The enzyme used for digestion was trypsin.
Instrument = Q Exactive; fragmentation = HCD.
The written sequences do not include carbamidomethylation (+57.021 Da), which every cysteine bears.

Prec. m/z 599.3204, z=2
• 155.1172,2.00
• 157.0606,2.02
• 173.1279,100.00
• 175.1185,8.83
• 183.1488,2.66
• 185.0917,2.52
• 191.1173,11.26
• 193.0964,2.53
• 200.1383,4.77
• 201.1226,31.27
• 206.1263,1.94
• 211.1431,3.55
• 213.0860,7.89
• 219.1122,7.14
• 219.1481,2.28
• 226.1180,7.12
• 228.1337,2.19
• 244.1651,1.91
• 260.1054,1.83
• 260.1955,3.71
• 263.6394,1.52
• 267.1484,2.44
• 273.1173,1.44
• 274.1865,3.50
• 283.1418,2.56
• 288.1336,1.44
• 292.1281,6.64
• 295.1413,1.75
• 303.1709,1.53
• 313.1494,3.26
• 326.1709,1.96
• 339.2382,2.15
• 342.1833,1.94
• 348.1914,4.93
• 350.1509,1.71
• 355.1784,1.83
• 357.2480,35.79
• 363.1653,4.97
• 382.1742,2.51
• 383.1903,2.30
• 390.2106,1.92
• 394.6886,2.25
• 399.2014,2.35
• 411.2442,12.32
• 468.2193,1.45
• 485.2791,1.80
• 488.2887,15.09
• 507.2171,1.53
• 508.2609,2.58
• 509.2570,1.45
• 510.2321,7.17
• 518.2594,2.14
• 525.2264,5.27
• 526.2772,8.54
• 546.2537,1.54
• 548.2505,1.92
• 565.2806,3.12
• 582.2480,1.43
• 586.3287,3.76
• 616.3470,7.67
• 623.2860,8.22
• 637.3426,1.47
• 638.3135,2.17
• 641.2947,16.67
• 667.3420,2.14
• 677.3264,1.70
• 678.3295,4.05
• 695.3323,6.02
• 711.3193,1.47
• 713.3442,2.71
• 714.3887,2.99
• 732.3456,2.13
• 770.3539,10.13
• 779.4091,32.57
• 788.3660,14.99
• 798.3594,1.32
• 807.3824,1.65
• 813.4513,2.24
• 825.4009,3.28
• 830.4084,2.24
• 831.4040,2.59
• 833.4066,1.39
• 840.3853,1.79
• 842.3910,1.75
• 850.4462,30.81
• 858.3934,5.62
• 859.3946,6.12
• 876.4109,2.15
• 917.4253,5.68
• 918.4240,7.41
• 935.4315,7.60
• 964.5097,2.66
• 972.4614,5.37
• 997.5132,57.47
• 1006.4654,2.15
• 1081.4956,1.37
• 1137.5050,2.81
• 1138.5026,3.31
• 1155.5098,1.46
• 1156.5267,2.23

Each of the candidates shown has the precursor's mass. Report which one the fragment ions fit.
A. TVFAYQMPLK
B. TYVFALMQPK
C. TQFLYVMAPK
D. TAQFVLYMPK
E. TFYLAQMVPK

A
Matched fragment ions of the b and y series: 10 for A, 2 for B, 1 for C, 1 for D and 1 for E.

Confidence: confident
Labelled peaks: a2 173.1279, PL-CO internal 183.1488, FA-CO internal 191.1173, b2 201.1226, PL internal 211.1431, FA internal 219.1122, QM internal 260.1054, y2 260.1955, YQ internal 292.1281, y3-H2O 339.2382, MPL internal 342.1833, b3 348.1914, y3 357.2480, AYQ internal 363.1653, FAY internal 382.1742, y6(2+) 390.2106, y4 488.2887, FAYQ internal 510.2321, y5 616.3470, y6 779.4091, y7 850.4462, y8 997.5132